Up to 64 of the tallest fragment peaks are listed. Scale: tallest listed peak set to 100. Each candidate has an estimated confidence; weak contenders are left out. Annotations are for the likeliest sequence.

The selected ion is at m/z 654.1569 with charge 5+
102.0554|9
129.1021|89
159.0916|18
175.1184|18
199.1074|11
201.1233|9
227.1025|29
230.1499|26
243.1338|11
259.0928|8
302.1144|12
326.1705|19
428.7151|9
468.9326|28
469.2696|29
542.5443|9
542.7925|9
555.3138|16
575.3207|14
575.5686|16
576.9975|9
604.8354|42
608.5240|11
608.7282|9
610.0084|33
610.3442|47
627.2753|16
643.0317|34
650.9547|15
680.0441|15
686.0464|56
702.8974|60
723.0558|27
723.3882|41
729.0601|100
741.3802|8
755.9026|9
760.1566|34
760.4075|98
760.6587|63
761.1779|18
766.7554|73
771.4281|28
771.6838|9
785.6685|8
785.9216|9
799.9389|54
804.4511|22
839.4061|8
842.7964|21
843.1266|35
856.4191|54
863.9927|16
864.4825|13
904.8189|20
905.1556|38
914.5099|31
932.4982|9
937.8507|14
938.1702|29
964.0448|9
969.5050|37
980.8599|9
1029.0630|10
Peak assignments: 102.0554 E immonium | 159.0916 W immonium | 175.1184 y(1) | 199.1074 int TP | 201.1233 int VT | 227.1025 int PE | 230.1499 b(2) | 243.1338 int LE | 259.0928 int EE | 302.1144 int WD | 326.1705 int PEV | 428.7151 b(7)++ | 468.9326 y(12)+++ | 469.2696 y(12)+++ iso1 | 555.3138 b(5) | 604.8354 y(10)++ | 610.0084 y(16)+++ | 610.3442 y(16)+++ iso1 | 627.2753 int PEVWD | 643.0317 y(17)+++ | 686.0464 y(18)+++ | 702.8974 y(12)++ | 723.3882 b(6)-H2O | 729.0601 y(19)+++ | 766.7554 y(20)+++ | 771.4281 y(13)++ | 799.9389 y(14)++ | 804.4511 y(21)+++ | 842.7964 y(22)+++ | 843.1266 y(22)+++ iso1 | 856.4191 b(7) | 863.9927 y(15)++ | 904.8189 y(23)+++ | 905.1556 y(23)+++ iso1 | 914.5099 y(16)++ | 937.8507 y(24)+++ | 964.0448 y(17)++ | 969.5050 b(8) | 980.8599 y(25)+++
Leading candidate: KTPEVWDILEEVTKGHPVMLNRAPTLHR
Confidence in the match: very high, 99%
Other possibilities: -
Intensity explained: 67%
Bonds covered: 17 of 27
Observed mass: 3265.748 Da

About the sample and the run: organism=Akkermansia muciniphila ATCC BAA-835. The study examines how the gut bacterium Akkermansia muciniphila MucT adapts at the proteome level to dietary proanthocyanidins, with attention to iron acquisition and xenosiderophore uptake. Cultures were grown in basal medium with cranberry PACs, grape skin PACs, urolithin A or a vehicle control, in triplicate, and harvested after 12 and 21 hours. Recorded for this sample: strain: MucT (ATCC BAA-835); material: cells; medium: basal medium; treatment: vehicle control; time: 12 h. Proteins were subjected to digestion with trypsin. Instrument = Orbitrap Exploris 480; fragmentation = HCD.